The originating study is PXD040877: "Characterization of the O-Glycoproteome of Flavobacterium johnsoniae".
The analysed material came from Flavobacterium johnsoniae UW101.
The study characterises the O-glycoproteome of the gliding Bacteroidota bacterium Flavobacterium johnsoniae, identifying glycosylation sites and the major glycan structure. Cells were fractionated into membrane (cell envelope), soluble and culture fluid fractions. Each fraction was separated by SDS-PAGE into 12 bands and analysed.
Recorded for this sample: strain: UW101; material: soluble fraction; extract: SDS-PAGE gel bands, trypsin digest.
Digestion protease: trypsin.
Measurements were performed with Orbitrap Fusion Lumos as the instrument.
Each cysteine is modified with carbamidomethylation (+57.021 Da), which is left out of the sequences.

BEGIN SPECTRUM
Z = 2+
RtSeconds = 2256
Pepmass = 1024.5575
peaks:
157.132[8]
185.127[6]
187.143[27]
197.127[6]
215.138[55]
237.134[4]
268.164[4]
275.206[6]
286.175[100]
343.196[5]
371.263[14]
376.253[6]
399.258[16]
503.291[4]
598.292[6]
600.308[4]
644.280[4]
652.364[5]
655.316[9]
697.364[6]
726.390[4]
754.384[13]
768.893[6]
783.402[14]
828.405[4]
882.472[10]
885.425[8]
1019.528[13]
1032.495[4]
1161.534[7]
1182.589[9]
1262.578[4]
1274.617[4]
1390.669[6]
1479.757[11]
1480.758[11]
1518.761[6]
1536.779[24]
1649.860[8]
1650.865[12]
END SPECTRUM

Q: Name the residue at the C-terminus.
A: K, that is, lysine.

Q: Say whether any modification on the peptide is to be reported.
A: No reportable modification.

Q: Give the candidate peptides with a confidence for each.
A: TLAIIGPSLYHVMFETKK
Confidence: very high
Could also be: none close

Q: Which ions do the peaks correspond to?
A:
b3 286.18
b2 215.14
a2 187.14
y13 1536.78
b4 399.26
a4 371.26
y6 783.40
y8 1019.53
y14 iso1 1650.87
y12 iso1 1480.76
y12 1479.76
y7 882.47
y9 1182.59
y14 1649.86
int(LA-CO) 157.13
int(PSLYHV) 697.36
int(LA) 185.13
y13++ 768.89
int(PSLYH) 598.29
y13-H2O 1518.76
y3 376.25
b2-H2O 197.13
y2 275.21
y5 652.36
b3-H2O 268.16
int(HV) 237.13

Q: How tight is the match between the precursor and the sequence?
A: Referenced to the computed m/z of 1024.5661, the error is -8.4 ppm.

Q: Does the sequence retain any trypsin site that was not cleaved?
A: 1 (after K17).